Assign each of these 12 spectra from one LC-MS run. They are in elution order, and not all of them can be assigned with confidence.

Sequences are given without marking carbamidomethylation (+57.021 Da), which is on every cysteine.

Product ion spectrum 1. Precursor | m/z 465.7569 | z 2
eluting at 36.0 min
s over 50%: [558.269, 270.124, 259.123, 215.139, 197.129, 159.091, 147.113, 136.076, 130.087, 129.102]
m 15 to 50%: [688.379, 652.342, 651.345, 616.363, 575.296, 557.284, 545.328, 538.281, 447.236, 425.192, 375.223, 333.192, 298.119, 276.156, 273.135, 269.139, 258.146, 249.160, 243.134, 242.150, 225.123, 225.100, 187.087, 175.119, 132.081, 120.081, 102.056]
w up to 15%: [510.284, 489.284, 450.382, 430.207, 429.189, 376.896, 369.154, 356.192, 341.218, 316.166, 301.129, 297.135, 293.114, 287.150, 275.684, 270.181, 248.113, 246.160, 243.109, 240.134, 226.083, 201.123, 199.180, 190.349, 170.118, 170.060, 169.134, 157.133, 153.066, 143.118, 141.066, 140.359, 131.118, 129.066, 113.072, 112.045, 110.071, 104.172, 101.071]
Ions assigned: 147.113: y1+; 333.192: y2+; 447.236: y3+; 575.296: y4+; 688.379: y5+; 243.134: b2+; 129.102: y1-H2O+; 130.087: y1-NH3+; 316.166: y2-NH3+; 430.207: y3-NH3+; 557.284: y4-H2O+; 558.269: y4-NH3+; 225.123: b2-H2O+; 102.056: a1+; 215.139: a2+; 356.192: int IQN; 429.189: int QNW; 101.071: immonium Q; 159.091: immonium W
Proposed peptides:
#1 ELIQNWK 90%
Cleavages seen: 5 of 6 | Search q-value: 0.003 | Measured neutral mass: 929.499 Da

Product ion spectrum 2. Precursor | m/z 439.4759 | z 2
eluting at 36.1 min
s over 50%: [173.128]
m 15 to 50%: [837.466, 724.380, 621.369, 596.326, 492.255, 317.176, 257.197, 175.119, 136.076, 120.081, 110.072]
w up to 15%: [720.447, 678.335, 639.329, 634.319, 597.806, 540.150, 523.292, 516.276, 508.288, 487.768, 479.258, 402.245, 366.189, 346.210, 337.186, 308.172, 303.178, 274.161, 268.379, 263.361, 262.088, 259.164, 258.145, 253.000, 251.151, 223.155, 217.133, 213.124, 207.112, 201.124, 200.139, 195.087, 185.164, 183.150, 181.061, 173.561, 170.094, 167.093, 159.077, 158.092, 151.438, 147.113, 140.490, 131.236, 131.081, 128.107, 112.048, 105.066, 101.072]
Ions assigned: none
Proposed peptides: no confident match
Measured neutral mass: 876.937 Da

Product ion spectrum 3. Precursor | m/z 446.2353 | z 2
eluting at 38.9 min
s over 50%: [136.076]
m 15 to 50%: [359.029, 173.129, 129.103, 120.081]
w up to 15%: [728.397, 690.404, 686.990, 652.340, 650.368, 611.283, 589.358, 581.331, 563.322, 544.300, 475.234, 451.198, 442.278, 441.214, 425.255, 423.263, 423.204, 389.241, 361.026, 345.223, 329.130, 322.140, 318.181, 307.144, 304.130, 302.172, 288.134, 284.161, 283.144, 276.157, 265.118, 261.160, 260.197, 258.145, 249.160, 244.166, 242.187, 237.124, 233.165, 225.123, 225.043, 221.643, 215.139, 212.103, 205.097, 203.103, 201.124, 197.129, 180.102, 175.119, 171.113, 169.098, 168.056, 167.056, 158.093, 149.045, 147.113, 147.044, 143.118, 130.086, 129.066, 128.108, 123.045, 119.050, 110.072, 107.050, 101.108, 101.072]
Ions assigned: 147.113: y1+; 260.197: y2+; 423.263: y3+; 581.331: y5+; 728.397: y6+; 129.103: y1-H2O+; 130.086: y1-NH3+; 242.187: y2-H2O+; 563.322: y5-H2O+; 451.198: b4-H2O+; 283.144: a2+; 205.097: int FG; 237.124: int TY-CO; 265.118: int TY; 304.130: int GTY-H2O; 322.140: int GTY; 101.108: immonium K; 120.081: immonium F; 136.076: immonium Y
Proposed peptides:
#1 YFGTYLK 80%
Measured neutral mass: 890.456 Da
Probable co-eluting peptide: SITSILEK [z=2] - 201.124: b2+; 276.157: y2+; 302.172: b3+; 389.241: y3+; 589.358: y5+; 690.404: y6+

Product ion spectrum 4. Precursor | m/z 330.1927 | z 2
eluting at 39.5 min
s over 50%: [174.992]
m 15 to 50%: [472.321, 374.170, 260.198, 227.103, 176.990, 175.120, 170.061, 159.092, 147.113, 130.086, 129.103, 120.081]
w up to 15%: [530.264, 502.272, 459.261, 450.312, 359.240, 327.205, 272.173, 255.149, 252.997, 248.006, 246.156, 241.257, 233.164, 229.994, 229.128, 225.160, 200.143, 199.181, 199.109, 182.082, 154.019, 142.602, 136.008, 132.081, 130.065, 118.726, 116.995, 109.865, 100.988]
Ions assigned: none
Proposed peptides: no reliable match
Measured neutral mass: 658.371 Da

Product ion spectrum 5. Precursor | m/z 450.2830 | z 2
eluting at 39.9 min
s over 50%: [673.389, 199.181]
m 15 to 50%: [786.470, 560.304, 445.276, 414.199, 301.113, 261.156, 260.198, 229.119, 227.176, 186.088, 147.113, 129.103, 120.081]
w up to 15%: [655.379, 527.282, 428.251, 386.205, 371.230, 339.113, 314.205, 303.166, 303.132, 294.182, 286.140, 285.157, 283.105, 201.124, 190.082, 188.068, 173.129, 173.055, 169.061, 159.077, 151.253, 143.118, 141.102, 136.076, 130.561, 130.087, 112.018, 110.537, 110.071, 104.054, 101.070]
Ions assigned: 147.113: y1+; 260.198: y2+; 445.276: y4+; 560.304: y5+; 673.389: y6+; 786.470: y7+; 227.176: b2+; 129.103: y1-H2O+; 130.087: y1-NH3+; 371.230: y3-NH3+; 428.251: y4-NH3+; 655.379: y6-H2O+; 199.181: a2+; 173.055: int DG; 186.088: int GQ; 201.124: int LD-CO; 229.119: int LD; 286.140: int LDG; 301.113: int DGQ; 414.199: int LDGQ; 101.070: immonium Q
Proposed peptides:
#1 ILLDGQIK 98%
Cleavages seen: 6 of 7 | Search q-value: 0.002 | Measured neutral mass: 898.551 Da

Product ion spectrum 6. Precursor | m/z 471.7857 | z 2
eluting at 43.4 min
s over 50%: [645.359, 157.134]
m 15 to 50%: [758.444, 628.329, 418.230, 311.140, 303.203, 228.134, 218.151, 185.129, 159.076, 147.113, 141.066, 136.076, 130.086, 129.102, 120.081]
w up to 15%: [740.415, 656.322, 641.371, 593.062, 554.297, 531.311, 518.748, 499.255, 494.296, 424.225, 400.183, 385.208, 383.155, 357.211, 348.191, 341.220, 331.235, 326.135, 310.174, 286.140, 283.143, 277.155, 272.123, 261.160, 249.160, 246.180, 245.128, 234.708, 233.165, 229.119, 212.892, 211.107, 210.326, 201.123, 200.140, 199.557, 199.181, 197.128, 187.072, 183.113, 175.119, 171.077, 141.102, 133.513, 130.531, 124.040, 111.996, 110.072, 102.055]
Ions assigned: 147.113: y1+; 218.151: y2+; 331.235: y3+; 531.311: y5+; 645.359: y6+; 758.444: y7+; 185.129: b2+; 129.102: y1-H2O+; 130.086: y1-NH3+; 200.140: y2-H2O+; 201.123: y2-NH3+; 628.329: y6-NH3+; 157.134: a2+; 228.134: int LN; 385.208: int EALA; 102.055: immonium E
Proposed peptides:
#1 LALNEALAK 90%
Cleavages seen: 6 of 8 | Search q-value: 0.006 | Measured neutral mass: 941.557 Da

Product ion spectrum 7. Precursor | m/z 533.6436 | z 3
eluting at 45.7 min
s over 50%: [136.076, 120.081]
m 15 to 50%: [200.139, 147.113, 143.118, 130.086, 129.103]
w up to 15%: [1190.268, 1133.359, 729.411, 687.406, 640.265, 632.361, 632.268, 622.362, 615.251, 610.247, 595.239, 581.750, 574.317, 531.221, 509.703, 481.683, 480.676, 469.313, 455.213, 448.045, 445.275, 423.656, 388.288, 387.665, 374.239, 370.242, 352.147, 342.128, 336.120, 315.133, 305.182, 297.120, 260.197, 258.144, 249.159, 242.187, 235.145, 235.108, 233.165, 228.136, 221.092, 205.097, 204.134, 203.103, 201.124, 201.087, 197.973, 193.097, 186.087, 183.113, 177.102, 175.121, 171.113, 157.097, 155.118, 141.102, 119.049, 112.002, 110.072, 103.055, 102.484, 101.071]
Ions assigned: none
Proposed peptides: unidentified
Measured neutral mass: 1597.909 Da

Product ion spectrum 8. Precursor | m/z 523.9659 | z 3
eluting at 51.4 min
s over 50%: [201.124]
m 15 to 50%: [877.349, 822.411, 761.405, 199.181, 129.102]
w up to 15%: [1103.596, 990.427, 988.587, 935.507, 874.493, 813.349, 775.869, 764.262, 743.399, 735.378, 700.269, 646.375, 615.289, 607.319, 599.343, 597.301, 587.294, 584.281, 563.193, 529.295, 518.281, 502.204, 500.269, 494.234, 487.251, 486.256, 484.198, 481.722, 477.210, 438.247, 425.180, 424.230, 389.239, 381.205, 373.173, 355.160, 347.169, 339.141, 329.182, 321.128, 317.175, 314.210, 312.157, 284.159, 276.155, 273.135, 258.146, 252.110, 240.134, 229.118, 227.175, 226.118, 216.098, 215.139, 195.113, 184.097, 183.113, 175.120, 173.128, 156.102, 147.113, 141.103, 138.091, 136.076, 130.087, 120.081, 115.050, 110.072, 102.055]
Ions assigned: none
Proposed peptides: not identified
Measured neutral mass: 1568.876 Da
Seems to contain ions of: LLSQLFGDR [z=2] - 175.120: y1+; 227.175: b2+; 314.210: b3+; 347.169: y3+; 494.234: y4+; 607.319: y5+; 735.378: y6+; 822.411: y7+

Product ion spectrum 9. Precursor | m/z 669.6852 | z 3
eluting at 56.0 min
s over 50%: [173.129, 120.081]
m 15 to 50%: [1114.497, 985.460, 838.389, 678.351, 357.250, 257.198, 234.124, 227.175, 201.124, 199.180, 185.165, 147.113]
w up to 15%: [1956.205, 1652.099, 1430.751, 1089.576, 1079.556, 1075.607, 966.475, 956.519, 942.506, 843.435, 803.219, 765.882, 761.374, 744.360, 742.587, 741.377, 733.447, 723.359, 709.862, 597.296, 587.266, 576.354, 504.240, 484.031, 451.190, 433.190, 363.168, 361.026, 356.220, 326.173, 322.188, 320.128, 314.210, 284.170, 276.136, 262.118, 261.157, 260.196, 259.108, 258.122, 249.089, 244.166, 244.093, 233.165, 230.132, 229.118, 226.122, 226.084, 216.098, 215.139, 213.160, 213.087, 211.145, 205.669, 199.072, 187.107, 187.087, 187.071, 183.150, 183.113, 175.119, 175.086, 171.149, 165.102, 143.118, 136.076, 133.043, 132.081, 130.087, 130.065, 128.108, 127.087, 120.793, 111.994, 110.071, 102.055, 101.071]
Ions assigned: 147.113: y1+; 261.157: y3+; 504.240: y5+; 761.374: y7+; 709.862: y13++; 201.124: b2+; 314.210: b3+; 130.087: y1-NH3+; 187.107: y2-NH3+; 187.087: y4-NH3++; 744.360: y7-NH3+; 183.113: b2-H2O+; 173.129: a2+; 226.084: int EGG-H2O; 244.093: int EGG; 363.168: int FQS; 101.071: immonium Q; 102.055: immonium E; 120.081: immonium F
Proposed peptides:
#1 SLIFQSLENTIKENEGGK 70%
Measured neutral mass: 2006.034 Da

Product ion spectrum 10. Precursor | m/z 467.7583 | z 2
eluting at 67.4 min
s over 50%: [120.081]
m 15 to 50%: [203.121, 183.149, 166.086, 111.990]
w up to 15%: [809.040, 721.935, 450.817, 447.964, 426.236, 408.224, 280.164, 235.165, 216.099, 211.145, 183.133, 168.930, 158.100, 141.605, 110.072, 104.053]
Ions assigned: none
Proposed peptides: no reliable match
Measured neutral mass: 933.502 Da

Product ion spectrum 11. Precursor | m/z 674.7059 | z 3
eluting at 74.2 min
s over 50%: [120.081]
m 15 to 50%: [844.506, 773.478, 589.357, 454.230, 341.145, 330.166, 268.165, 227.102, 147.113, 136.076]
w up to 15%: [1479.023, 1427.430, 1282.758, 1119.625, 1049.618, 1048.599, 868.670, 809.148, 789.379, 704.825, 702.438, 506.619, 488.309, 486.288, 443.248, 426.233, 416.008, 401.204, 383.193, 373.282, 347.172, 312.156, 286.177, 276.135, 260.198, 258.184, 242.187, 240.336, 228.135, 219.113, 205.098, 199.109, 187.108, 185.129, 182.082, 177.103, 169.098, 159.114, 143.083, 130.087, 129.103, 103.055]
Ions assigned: none
Proposed peptides: unidentified
Measured neutral mass: 2021.096 Da
Seems to contain ions of: VSVYPENIAGFAALTDIIK [z=3] - 147.113: y1+; 187.108: b2+; 260.198: y2+; 286.177: b3+; 373.282: y3+; 488.309: y4+; 589.357: y5+; 702.438: y6+; 773.478: y7+; 789.379: b7+; 1048.599: y10+

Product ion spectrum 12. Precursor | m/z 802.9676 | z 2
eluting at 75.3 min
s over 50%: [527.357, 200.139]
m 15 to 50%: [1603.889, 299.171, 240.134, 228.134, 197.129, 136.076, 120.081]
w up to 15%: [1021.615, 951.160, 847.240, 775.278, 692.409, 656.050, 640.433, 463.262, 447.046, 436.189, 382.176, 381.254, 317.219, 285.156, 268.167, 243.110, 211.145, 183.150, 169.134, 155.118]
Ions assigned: none
Proposed peptides: no peptide assigned
Measured neutral mass: 1603.921 Da

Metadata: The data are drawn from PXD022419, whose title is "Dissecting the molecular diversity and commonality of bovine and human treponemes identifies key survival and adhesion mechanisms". The sample: organism: Treponema pedis; material: cell pellet. Protease: trypsin. Acquisition was done on Q Exactive.